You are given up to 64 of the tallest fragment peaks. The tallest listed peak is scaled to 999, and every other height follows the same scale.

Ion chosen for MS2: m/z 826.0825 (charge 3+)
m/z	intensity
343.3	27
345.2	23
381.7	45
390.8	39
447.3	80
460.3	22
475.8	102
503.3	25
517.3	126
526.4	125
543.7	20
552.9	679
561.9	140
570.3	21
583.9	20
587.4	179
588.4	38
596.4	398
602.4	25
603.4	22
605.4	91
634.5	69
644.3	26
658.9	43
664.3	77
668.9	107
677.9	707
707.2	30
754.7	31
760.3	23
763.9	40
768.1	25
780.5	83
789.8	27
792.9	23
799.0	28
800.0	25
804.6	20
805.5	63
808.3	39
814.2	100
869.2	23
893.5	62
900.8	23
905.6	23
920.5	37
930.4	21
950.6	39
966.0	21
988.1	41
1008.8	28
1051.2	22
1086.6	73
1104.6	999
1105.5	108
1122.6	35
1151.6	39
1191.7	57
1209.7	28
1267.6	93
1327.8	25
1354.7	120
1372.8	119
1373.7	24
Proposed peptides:
1) (tmt)-LPPATALGTASYPSDGC(cam)GADGLR | high, 99%
PTMs: a TMT 6/10/11-plex tag on the N-terminus and carbamidomethylation on C17 | Calculated monoisotopic mass: 2475.2267 Da | Error: -0.4 ppm | Intensity explained: 77% | Backbone bonds with an ion: 13 of 22 | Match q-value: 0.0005 | Neutral mass: 2475.226 Da
Fragment assignments: {"345.2": "y3", "460.3": "y4", "805.5": "y8", "920.5": "y9", "1104.6": "y11", "552.9": "y11++", "1267.6": "y12", "634.5": "y12++", "1354.7": "y13", "677.9": "y13++", "763.9": "y15++", "343.3": "b1", "780.5": "b6", "893.5": "b7", "447.3": "b7++", "950.6": "b8", "475.8": "b8++", "526.4": "b9++", "1122.6": "b10", "561.9": "b10++", "1209.7": "b11", "605.4": "b11++", "1372.8": "b12", "1151.6": "b22++", "570.3": "y6-H2O", "668.9": "y13-H2O++", "1191.7": "b11-H2O", "596.4": "b11-H2O++", "1105.5": "y11 isotope", "1373.7": "b12 isotope"}

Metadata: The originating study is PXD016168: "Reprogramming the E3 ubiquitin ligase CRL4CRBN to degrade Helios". Sample origin: Homo sapiens. Recorded for this sample: run type: fraction series; strain: Jurkat; material: cells; health: T-cell acute lymphoblastic leukemia cell line; time: 4 hours; tmt channels: vehicle (DMSO) x3, ALV1 1 µM, ALV2 1 µM; fraction: 15. Digestion was done with trypsin. Run on Orbitrap Fusion Lumos, fragmented with CID. Fragments were measured at unit resolution, so match them within 0.5 m/z.